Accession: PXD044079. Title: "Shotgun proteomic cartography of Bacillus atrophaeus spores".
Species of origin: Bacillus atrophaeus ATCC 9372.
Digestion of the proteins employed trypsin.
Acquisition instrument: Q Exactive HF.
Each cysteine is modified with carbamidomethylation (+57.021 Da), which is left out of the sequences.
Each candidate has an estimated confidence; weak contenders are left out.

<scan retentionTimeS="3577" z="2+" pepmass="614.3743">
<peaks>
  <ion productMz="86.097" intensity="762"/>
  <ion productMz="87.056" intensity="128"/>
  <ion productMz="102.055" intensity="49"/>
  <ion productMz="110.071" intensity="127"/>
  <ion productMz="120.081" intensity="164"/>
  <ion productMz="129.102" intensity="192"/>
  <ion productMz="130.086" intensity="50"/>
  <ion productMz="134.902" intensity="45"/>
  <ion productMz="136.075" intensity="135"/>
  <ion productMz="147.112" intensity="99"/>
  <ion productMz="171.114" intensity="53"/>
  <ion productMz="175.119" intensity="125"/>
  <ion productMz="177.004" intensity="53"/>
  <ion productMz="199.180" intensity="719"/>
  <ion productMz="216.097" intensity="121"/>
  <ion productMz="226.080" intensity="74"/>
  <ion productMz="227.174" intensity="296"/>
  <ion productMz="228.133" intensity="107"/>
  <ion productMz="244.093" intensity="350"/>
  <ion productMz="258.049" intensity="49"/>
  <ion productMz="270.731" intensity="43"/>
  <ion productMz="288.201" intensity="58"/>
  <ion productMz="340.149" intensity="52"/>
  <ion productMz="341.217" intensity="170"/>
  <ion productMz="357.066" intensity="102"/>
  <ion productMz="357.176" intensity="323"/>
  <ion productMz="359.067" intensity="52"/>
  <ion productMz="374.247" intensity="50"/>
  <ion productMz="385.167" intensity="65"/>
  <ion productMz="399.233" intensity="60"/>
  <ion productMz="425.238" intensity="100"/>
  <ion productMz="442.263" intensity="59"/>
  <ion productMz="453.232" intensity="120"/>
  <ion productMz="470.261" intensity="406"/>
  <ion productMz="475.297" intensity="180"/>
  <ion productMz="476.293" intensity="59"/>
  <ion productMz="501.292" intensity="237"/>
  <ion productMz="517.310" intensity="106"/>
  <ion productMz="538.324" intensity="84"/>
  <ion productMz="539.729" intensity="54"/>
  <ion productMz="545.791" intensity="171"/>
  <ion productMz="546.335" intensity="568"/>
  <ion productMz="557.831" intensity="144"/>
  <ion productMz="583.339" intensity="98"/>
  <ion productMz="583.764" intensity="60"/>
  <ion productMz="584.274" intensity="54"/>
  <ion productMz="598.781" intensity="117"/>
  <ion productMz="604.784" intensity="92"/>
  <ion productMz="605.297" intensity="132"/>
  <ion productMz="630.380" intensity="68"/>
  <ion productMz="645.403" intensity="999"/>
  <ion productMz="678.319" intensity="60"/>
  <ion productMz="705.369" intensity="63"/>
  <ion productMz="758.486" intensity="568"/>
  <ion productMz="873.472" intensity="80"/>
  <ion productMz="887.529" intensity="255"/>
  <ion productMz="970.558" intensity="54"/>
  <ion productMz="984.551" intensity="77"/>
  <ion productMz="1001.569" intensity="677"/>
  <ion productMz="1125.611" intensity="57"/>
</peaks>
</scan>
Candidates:
1) LLNEIVATARK [99%]
Mods: none
Elemental formula: C54H98N16O16
Calculated mass: 1226.7347 Da
Precursor error: -0.5 ppm
Share of listed intensity explained: 76%
Bond coverage: 9 of 10
Residues whose order the peaks leave open: A9-R10
Peak annotations: 86.097 immonium L/I; 87.056 immonium N; 102.055 immonium E; 129.102 y1-H2O+; 130.086 y1-NH3+; 147.112 y1+; 171.114 internal VA; 199.180 a2+; 216.097 internal NE-CO; 226.080 internal NE-H2O; 227.174 b2+; 228.133 internal LN; 244.093 internal NE; 341.217 b3+; 357.176 internal LNE; 374.247 y3+; 442.263 a4+; 453.232 b4-NH3+; 470.261 b4+; 475.297 y4+; 501.292 y9++; 546.335 y5+; 557.831 y10++; 583.339 b5+; 645.403 y6+; 758.486 y7+; 887.529 y8+; 984.551 y9-NH3+; 1001.569 y9+